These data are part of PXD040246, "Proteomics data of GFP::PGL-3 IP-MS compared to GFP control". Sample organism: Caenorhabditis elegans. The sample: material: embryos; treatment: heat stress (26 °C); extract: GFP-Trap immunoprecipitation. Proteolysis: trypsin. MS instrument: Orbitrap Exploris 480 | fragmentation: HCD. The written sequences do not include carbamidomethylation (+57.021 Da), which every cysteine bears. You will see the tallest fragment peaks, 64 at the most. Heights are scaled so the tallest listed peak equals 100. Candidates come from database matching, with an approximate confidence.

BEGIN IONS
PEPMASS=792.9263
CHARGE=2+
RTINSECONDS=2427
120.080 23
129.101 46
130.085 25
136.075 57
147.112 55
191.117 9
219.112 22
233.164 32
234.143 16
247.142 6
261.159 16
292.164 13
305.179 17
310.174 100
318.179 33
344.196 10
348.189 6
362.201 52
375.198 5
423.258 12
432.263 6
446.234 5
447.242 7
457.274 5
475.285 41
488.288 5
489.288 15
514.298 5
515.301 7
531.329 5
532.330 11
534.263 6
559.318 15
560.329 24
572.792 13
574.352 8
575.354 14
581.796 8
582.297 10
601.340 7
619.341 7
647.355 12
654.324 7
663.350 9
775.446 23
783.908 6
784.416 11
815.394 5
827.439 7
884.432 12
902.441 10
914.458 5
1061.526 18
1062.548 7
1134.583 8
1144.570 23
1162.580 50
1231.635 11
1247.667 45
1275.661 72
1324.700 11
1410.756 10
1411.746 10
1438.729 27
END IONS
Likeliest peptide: FISPRPESFTIYK, 0.99
PTMs: none | Formula: C76H113N17O20 | Theoretical neutral mass: 1583.8348 Da | Error: +2.1 ppm | Taxon: Caenorhabditis elegans | Observed mass: 1583.838 Da
What each peak is: y2+ 310.174, b11+ 1275.661, imm Y 136.075, y1+ 147.112, b10+ 1162.580, y1-H2O+ 129.101, a11+ 1247.667, a2+ 233.164, b12+ 1438.729, y1-NH3+ 130.085, imm F 120.080, b10-H2O+ 1144.570, b9+ 1061.526, b2+ 261.159, y2-H2O+ 292.164, b10-H2O++ 572.792, y3+ 423.258, y11+ 1324.700, precursor-NH3++ 784.416, b10++ iso1 582.297, b10++ 581.796, a10+ 1134.583, b7+ 827.439, b5+ 601.340, y11-NH3++ 654.324, b3+ 348.189, precursor-H2O++ 783.908, b8+ 914.458